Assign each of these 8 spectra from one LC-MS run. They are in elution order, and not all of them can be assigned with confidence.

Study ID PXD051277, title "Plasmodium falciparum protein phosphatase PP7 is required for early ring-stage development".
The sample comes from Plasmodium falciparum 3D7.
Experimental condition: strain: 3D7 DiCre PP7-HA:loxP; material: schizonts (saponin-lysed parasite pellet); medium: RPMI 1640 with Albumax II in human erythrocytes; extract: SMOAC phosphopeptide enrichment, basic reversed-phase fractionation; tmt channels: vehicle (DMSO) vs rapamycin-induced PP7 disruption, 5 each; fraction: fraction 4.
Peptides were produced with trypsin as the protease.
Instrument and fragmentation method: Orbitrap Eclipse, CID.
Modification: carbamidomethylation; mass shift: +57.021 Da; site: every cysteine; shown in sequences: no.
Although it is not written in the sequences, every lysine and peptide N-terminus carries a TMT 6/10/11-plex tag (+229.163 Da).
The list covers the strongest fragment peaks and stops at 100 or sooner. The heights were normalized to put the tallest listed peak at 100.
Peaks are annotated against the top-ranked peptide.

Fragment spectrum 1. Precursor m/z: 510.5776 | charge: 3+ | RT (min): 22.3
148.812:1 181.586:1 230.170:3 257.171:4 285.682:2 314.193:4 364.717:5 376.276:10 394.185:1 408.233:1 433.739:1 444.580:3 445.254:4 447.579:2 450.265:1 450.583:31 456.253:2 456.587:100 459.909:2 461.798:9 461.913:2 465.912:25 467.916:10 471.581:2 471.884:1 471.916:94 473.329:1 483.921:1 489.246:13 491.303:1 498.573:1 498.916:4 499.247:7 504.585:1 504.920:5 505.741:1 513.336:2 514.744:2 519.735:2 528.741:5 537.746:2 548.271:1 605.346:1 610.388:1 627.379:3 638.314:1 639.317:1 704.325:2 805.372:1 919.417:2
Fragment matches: 230.170 intact tag | 257.171 y2(2+) | 285.682 y3(2+) | 314.193 y4(2+) | 364.717 y5(2+) | 376.276 y1 | 408.233 y6(2+) | 489.246 p-64(3+) | 513.336 y2 | 528.741 b9-98(2+) | 548.271 b3 | 627.379 y4 | 704.325 b5-98 | 805.372 b6-98 | 919.417 b8-98
Putative IDs: {"GM[+15.9949]NS[+79.9663]STGGHK": 0.75, "GM[+15.9949]NSS[+79.9663]TGGHK": 0.15}
Source protein: Uncharacterized protein MAL13P1.336 (MAL13P1.336, Q8ID39)
Species: Plasmodium falciparum

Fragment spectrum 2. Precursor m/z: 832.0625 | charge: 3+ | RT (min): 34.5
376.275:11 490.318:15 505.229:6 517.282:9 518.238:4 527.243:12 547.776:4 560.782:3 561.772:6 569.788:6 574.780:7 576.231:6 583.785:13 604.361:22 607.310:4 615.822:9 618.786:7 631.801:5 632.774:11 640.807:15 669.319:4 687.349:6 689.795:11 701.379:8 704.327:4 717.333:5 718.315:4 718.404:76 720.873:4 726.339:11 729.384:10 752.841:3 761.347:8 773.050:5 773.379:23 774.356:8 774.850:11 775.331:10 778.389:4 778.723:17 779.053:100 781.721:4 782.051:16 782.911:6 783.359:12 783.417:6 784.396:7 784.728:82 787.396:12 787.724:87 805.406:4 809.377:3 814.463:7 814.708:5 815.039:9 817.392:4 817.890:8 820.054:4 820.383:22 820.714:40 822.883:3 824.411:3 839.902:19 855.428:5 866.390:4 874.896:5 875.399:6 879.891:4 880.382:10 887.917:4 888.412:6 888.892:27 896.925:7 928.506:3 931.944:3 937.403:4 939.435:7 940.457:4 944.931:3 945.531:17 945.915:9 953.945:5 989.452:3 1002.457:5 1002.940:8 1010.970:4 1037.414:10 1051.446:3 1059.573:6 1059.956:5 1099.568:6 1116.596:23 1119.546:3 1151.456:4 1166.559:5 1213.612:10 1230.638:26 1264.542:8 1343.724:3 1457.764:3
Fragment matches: 376.275 y1 | 490.318 y2 | 517.282 b3 | 527.243 b8-98(2+) | 576.231 b8(2+) | 583.785 b9-98(2+) | 604.361 y3 | 607.310 y9-17(2+) | 615.822 y9(2+) | 632.774 b9(2+) | 640.807 b10-98(2+) | 669.319 b11-98(2+) | 687.349 b5-98 | 689.795 b10(2+) | 701.379 y4-17 | 718.404 y4 | 720.873 y11-17(2+) | 726.339 b12-98(2+) | 729.384 y11(2+) | 775.331 b12(2+) | 778.389 y12-17(2+) | 783.359 b13-98(2+) | 814.463 y5-17 | 824.411 b6-98 | 839.902 b14-98(2+) | 855.428 y13(2+) | 879.891 b14-18(2+) | 880.382 b14-17(2+) | 888.892 b14(2+) | 896.925 b15-98(2+) | 928.506 y6-17 | 937.403 b15-17(2+) | 939.435 b7-98 | 940.457 y15-98(2+) | 945.531 y6 | 945.915 b15(2+) | 953.945 b16-98(2+) | 989.452 y15(2+) | 1002.940 b16(2+) | 1010.970 b17-98(2+) | 1037.414 b7 | 1051.446 b17-17(2+) | 1059.573 y7 | 1059.956 b17(2+) | 1099.568 y8-17 | 1116.596 y8 | 1151.456 b8 | 1166.559 b9-98 | 1213.612 y9-17 | 1230.638 y9 | 1264.542 b9 | 1343.724 y10 | 1457.764 y11
Putative IDs: {"TGETS[+79.9663]HDNINGNNINNNK": 0.70, "TGET[+79.9663]SHDNINGNNINNNK": 0.25}
Source protein: mRNA-decapping enzyme subunit 1, putative (PF3D7_1032100, Q8IJ85)
Species: Plasmodium falciparum

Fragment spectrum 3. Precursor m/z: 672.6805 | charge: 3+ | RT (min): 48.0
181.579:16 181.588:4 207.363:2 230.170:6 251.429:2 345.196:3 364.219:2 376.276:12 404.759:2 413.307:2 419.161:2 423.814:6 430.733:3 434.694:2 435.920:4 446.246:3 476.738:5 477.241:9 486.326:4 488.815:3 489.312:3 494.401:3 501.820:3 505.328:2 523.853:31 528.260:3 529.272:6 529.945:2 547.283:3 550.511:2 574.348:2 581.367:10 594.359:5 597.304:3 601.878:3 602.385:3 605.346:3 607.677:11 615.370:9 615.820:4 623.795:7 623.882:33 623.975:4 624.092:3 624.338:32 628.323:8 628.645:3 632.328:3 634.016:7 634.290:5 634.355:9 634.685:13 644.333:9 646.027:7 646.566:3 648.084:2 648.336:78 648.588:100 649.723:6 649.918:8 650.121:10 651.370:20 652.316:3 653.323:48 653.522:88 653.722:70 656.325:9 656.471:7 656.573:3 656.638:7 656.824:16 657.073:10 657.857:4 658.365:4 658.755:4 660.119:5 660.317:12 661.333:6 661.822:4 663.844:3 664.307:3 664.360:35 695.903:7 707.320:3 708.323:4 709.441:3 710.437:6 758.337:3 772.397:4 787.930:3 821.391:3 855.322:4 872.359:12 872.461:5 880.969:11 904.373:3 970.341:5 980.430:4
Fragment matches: 230.170 intact tag | 345.196 b1 | 376.276 y1 | 423.814 y3(2+) | 523.853 y5(2+) | 528.260 b3-98 | 581.367 y6(2+) | 695.903 y8(2+) | 872.359 b6-98 | 970.341 b6
Putative IDs: {"DNS[+79.9663]NDDAELKK": 0.90}
Molecular formula: C73[13C]12H142N18[15N]3O32P
Theoretical neutral mass: 2015.0181 Da
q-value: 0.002
Source protein: Uncharacterized protein (PF3D7_1359900, A0A5K1K916)
Species: Plasmodium falciparum

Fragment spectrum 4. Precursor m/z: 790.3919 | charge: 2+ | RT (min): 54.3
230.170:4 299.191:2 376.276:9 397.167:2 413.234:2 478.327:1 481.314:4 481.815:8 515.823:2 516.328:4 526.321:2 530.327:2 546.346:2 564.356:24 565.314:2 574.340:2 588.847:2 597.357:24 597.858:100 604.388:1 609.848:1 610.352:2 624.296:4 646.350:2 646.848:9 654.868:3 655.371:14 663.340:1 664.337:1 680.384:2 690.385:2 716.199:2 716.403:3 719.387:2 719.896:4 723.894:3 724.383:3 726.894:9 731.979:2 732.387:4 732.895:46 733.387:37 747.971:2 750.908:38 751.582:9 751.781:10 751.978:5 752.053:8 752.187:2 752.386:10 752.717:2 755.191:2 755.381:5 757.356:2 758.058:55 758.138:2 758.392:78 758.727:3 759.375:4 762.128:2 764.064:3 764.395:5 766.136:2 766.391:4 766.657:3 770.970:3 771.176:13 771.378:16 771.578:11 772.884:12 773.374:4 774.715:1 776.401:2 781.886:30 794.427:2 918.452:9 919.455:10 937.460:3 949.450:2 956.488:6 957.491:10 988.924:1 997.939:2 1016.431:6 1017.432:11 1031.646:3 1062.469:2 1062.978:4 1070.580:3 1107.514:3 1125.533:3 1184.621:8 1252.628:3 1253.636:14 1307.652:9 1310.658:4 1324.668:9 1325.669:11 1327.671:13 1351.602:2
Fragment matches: 230.170 intact tag | 376.276 y1 | 397.167 b1 | 413.234 b2-98 | 526.321 b3-98 | 546.346 y3-18 | 564.356 y3 | 624.296 b3 | 776.401 y5-17 | 781.886 p-17(2+) | 918.452 b6-98 | 919.455 b6-98+i | 956.488 y6 | 1016.431 b6
Putative IDs: {"S[+79.9663]NIYNDSTK": 0.90}
Molecular formula: C59[13C]8H109N14[15N]2O25P
Theoretical neutral mass: 1578.7696 Da
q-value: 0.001
Source protein: Chromodomain-helicase-DNA-binding protein 1 homolog, putative (PF3D7_1023900, Q8IJG6)
Species: Plasmodium falciparum

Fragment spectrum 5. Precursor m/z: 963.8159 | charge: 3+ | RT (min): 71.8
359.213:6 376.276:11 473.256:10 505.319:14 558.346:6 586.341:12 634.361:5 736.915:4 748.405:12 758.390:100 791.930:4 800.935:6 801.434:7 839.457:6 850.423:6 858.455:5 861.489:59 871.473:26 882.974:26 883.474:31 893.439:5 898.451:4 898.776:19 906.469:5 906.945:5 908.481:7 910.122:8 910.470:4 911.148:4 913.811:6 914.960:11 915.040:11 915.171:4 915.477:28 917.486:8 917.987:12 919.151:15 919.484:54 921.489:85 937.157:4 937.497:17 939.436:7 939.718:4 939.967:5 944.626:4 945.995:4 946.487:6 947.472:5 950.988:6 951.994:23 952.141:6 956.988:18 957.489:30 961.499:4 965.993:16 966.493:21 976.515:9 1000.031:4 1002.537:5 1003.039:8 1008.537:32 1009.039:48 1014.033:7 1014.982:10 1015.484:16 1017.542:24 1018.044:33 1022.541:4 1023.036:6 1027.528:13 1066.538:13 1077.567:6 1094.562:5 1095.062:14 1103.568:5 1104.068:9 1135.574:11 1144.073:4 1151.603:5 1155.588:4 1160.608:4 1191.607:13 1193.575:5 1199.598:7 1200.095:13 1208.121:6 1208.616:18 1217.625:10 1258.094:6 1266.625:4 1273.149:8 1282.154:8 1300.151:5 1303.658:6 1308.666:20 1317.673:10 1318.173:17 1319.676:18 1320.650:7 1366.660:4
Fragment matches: 359.213 b1 | 376.276 y1 | 473.256 b2 | 505.319 y2 | 558.346 a3 | 586.341 b3 | 634.361 y3 | 748.405 y4 | 758.390 b5 | 800.935 b11-98(2+) | 801.434 b11-98(2+)+i | 839.457 y10(2+) | 861.489 y5 | 871.473 b6 | 882.974 y11(2+) | 883.474 y11(2+)+i | 906.945 b12(2+) | 908.481 b13-98(2+) | 917.486 y12-98(2+) | 917.987 y12-98(2+)+i | 965.993 b14-98(2+) | 966.493 b14-98(2+)+i | 976.515 y6 | 1014.982 b14(2+) | 1015.484 b14(2+)+i | 1017.542 y14-98(2+) | 1018.044 y14-98(2+)+i | 1022.541 b15-98(2+) | 1023.036 b15-98(2+)+i | 1027.528 b8-98 | 1066.538 y14(2+) | 1077.567 y7 | 1103.568 y16-98(2+) | 1104.068 y16-98(2+)+i | 1144.073 b17-98(2+) | 1191.607 y8 | 1200.095 y17-18(2+) | 1320.650 y9
Putative IDs: {"ENIGDISS[+79.9663]SKENTDINEEK": 0.80, "ENIGDIS[+79.9663]SSKENTDINEEK": 0.10, "ENIGDISSS[+79.9663]KENTDINEEK": 0.05}
Source protein: Prefoldin subunit 5, putative (PF3D7_1128100, Q8II82)
Species: Plasmodium falciparum

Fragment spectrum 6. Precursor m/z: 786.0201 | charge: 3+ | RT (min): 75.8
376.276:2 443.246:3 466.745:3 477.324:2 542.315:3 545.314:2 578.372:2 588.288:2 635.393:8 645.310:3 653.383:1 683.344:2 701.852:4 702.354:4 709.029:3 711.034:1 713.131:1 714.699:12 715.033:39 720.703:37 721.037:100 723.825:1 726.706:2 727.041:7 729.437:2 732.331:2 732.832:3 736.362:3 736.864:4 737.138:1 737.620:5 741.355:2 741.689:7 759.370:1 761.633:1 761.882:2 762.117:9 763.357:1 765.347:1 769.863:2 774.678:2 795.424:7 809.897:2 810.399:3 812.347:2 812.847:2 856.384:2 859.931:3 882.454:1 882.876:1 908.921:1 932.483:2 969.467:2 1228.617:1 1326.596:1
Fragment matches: 376.276 y1 | 443.246 b3-98 | 466.745 y6(2+) | 477.324 y2 | 542.315 b4-98 | 578.372 y3 | 588.288 y8(2+) | 635.393 y4 | 645.310 y9(2+) | 701.852 y10(2+) | 702.354 y10(2+)+i | 732.331 b11-98(2+) | 732.832 b11-98(2+)+i | 736.362 y11-98(2+) | 736.864 y11-98(2+)+i | 795.424 y5 | 809.897 y12-98(2+) | 810.399 y12-98(2+)+i | 812.347 b12-98(2+) | 812.847 b12-98(2+)+i | 856.384 b6-98 | 932.483 y6 | 969.467 b7-98 | 1326.596 b10-98
Putative IDs: {"GS[+79.9663]SVFS[+79.9663]INNEHCGTTK": 0.50, "GSS[+79.9663]VFS[+79.9663]INNEHCGTTK": 0.45}
Source protein: Uncharacterized protein (PF3D7_0508900, Q8I414)
Species: Plasmodium falciparum

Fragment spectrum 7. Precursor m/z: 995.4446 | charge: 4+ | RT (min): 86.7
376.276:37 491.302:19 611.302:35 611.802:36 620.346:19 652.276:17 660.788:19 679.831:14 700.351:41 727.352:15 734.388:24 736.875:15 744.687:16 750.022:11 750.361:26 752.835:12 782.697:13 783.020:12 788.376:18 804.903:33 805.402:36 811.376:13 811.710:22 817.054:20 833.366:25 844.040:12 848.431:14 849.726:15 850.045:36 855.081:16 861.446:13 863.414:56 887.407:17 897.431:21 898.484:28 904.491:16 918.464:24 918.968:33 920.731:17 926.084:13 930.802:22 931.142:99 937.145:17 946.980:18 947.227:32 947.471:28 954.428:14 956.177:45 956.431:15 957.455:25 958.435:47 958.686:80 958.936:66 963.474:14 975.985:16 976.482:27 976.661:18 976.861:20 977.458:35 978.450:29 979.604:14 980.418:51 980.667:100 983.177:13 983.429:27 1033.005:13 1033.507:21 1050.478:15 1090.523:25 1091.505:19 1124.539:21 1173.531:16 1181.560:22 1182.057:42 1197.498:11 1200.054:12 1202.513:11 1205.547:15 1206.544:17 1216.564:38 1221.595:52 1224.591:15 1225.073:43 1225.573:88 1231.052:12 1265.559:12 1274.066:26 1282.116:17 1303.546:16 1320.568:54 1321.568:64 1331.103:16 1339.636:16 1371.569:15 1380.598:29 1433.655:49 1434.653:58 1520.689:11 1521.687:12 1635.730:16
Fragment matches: 376.276 y1 | 491.302 y2 | 611.302 y8(2+) | 611.802 y8(2+)+i | 620.346 y3 | 679.831 y9(2+) | 700.351 b4 | 734.388 y4 | 804.903 y11(2+) | 805.402 y11(2+)+i | 848.431 y5 | 861.446 y12(2+) | 863.414 b5 | 918.464 y13(2+) | 918.968 y13(2+)+i | 977.458 b6 | 1091.505 b7 | 1124.539 y7 | 1205.547 b8 | 1206.544 b8+i | 1221.595 y8 | 1303.546 b9-17 | 1320.568 b9 | 1321.568 b9+i | 1433.655 b10 | 1434.653 b10+i | 1520.689 b11 | 1521.687 b11+i
Putative IDs: {"YGSYYNNNDISNS[+79.9663]NNNNIHLHPEFNNEDK": 0.95, "YGSYYNNNDIS[+79.9663]NSNNNNIHLHPEFNNEDK": 0.05}
Molecular formula: C162[13C]8H247N46[15N]2O61P
Theoretical neutral mass: 3977.7648 Da
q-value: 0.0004
Source protein: Clathrin heavy chain (PF3D7_1219100, Q8I5L6)
Species: Plasmodium falciparum

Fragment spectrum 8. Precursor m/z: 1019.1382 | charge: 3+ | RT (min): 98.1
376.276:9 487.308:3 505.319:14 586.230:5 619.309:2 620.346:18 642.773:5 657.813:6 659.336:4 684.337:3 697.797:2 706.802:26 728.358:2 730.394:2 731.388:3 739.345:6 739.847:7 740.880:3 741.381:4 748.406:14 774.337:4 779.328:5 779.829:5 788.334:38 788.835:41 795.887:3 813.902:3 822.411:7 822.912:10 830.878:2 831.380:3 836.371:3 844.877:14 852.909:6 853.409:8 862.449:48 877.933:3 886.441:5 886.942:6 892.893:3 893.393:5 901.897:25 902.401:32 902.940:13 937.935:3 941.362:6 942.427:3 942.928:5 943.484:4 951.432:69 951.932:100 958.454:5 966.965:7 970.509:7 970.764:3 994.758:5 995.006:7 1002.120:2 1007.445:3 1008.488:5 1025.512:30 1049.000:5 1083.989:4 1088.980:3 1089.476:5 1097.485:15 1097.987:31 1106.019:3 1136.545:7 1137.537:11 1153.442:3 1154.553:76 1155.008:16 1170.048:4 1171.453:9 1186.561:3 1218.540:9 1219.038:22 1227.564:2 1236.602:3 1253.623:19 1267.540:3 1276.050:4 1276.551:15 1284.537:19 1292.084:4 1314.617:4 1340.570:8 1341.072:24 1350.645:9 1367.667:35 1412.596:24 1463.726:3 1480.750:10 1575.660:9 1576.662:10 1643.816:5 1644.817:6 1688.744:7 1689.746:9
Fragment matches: 376.276 y1 | 487.308 y2-18 | 505.319 y2 | 586.230 b7(2+) | 620.346 y3 | 642.773 b8(2+) | 657.813 b9-98(2+) | 659.336 b3 | 684.337 y9(2+) | 697.797 b9-18(2+) | 706.802 b9(2+) | 728.358 b4-98 | 730.394 y4-18 | 739.345 b10-98(2+) | 739.847 b10-98(2+)+i | 740.880 y10(2+) | 741.381 y10(2+)+i | 748.406 y4 | 779.328 b10-18(2+) | 779.829 b10-18(2+)+i | 788.334 b10(2+) | 788.835 b10(2+)+i | 795.887 b11-98(2+) | 813.902 y11-17(2+) | 822.411 y11(2+) | 822.912 y11(2+)+i | 836.371 b11-17(2+) | 844.877 b11(2+) | 852.909 b12-98(2+) | 853.409 b12-98(2+)+i | 862.449 y5 | 877.933 y12-17(2+) | 886.441 y12(2+) | 886.942 y12(2+)+i | 892.893 b12-18(2+) | 893.393 b12-17(2+) | 901.897 b12(2+) | 902.401 b12(2+)+i | 941.362 b5 | 942.427 b13-18(2+) | 942.928 b13-18(2+)+i | 951.432 b13(2+) | 951.932 b13(2+)+i | 966.965 b14-98(2+) | 1007.445 b14-17(2+) | 1008.488 y6-17 | 1025.512 y6 | 1088.980 b15-17(2+) | 1089.476 b15-17(2+)+i | 1097.485 b15(2+) | 1097.987 b15(2+)+i | 1136.545 y7-18 | 1137.537 y7-17 | 1153.442 b7-18 | 1154.553 y7 | 1171.453 b7 | 1186.561 b8-98 | 1218.540 b17(2+) | 1219.038 b17(2+)+i | 1236.602 y8-17 | 1253.623 y8 | 1267.540 b18-17(2+) | 1276.050 b18(2+) | 1284.537 b8 | 1314.617 b9-98 | 1340.570 b19(2+) | 1341.072 b19(2+)+i | 1350.645 y9-17 | 1367.667 y9 | 1412.596 b9 | 1463.726 y10-17 | 1480.750 y10 | 1575.660 b10 | 1576.662 b10+i | 1643.816 y11 | 1644.817 y11+i | 1688.744 b11 | 1689.746 b11+i
Putative IDs: {"HYES[+79.9663]DTELQYLNVEYNQDEK": 0.95}
Molecular formula: C125[13C]8H198N29[15N]2O49P
Theoretical neutral mass: 3054.3901 Da
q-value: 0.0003
Source protein: Zinc finger protein, putative (PF3D7_1433400, Q8ILC9)
Species: Plasmodium falciparum